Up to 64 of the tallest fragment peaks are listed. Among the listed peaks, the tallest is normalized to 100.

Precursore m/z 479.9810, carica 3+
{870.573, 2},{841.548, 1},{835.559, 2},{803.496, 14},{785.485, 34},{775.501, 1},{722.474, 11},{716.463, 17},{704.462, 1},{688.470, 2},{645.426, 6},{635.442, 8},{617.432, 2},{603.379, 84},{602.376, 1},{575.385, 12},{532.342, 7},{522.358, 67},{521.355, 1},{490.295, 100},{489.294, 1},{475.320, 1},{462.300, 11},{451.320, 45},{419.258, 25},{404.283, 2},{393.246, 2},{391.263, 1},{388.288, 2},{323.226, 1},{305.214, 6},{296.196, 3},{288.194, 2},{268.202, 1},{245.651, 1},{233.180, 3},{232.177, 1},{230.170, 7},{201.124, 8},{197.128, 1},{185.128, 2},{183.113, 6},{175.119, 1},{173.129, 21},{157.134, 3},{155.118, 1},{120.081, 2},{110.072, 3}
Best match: [TMTpro]-NALLSLAK[TMTpro]
Confidence: confident
Mods: a TMTpro tag on the N-terminus and a TMTpro tag on K8
Theoretical neutral mass: 1436.9212 Da
Precursor error: -0.0 ppm
Share of listed intensity explained: 90%
Bonds covered: 7 of 7
Taxon: Homo sapiens
Neutral mass: 1436.921 Da
Order not shown by the fragments: none
Peaks accounted for:
  157.134 AL-CO internal
  173.129 LS-CO internal
  183.113 LS-H2O internal
  185.128 AL internal
  201.124 LS internal
  305.214 whole tag
  391.263 a1
  419.258 b1
  451.320 y1
  462.300 a2
  490.295 b2
  522.358 y2
  575.385 a3
  603.379 b3
  617.432 y3-H2O
  635.442 y3
  688.470 a4
  704.462 y4-H2O
  716.463 b4
  722.474 y4
  775.501 a5
  785.485 b5-H2O
  803.496 b5
  835.559 y5

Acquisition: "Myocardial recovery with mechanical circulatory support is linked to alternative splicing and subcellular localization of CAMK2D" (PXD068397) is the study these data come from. Sample organism: Homo sapiens. The proteins had been digested by trypsin. Tandem mass spectra were obtained on Q Exactive HF-X. Peaks come from MaxQuant's processed lists, in which most multiply charged fragments are given as 1+.